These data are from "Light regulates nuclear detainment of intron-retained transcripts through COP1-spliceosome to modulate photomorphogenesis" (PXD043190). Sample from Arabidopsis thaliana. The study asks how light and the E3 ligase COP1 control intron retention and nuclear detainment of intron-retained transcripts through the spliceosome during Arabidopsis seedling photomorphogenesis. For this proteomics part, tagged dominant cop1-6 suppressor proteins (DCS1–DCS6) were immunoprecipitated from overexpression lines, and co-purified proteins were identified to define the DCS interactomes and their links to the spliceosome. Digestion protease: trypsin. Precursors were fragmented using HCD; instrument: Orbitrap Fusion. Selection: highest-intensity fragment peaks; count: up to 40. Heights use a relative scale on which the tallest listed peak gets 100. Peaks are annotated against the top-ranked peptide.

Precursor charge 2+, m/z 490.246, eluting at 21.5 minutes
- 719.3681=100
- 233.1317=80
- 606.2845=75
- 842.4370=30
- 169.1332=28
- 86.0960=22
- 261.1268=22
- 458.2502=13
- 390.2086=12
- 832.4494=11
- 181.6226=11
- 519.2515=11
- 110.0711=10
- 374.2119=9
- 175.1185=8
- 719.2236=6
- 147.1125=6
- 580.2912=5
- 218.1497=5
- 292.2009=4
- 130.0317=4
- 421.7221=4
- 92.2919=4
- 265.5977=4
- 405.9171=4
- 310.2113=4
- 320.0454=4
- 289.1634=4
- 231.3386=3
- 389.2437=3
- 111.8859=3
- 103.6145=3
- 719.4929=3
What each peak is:
175.1185 → y1 +R
289.1634 → y2 +N
390.2086 → y3 +T
519.2515 → y4 +E
606.2845 → y5 +S
719.3681 → y6 +I
832.4494 → y7 +I
261.1268 → b2 +M[+15.9949]I
374.2119 → b3 +I
310.2113 → b3-CH4SO
233.1317 → a2
458.2502 → p-CH4SO++
86.0960 → L/I immonium
Leading candidate: M[+15.9949]IISETNR
Conf.: very strong
Modifications: oxidation on M1; Theoretical neutral mass: 978.4804 Da; Protein: Small ribosomal subunit protein eS10y (RPS10B, Q9FFS8); Position in protein: 1-8; Organism: Arabidopsis thaliana; Precursor neutral mass: 978.477 Da